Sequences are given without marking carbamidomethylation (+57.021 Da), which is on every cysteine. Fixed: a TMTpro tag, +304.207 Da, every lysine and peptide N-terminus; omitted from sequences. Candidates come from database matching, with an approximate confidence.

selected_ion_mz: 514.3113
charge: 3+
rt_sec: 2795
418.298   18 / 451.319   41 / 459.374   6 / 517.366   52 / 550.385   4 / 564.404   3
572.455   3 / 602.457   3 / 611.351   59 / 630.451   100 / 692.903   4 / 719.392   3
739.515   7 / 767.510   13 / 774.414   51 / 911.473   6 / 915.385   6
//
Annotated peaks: y1 (451.319); y2 (611.351); y3 (774.414); y4 (911.473); b1 (418.298); b2 (517.366); b3 (630.451); b4 (767.510); a3 (602.457); a4 (739.515)
Best hit: LVLHYCK
Confidence: very strong
PTMs: only the fixed ones | Calculated mass: 1539.9093 Da | Error: +1.8 ppm | Backbone bonds with an ion: 6 of 6 | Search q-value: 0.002 | Protein match: Ubiquitin-like protein ATG12 (ATG12, O94817) | Residues: 129-135 | Taxon: Homo sapiens | Neutral mass: 1539.912 Da | Stretches of unproven order: none

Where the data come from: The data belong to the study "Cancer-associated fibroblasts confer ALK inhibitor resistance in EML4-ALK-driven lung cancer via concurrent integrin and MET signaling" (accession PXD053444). Sample organism: Homo sapiens. Urea lysis, reduction/alkylation, Lys-C digestion, TMTpro 16-plex labelling, pooling, high-pH reversed-phase fractionation into 24 concatenated fractions; nanoLC C18 120-min gradient, Q Exactive HF-X, top-20 DDA. Experimental condition: run type: fraction series; extract: whole proteome (no phospho-enrichment); tmt channels: vehicle (DMSO) or ALK inhibitor (AL1), monoculture or coculture with fibroblasts, 4 replicates each; fraction: 04.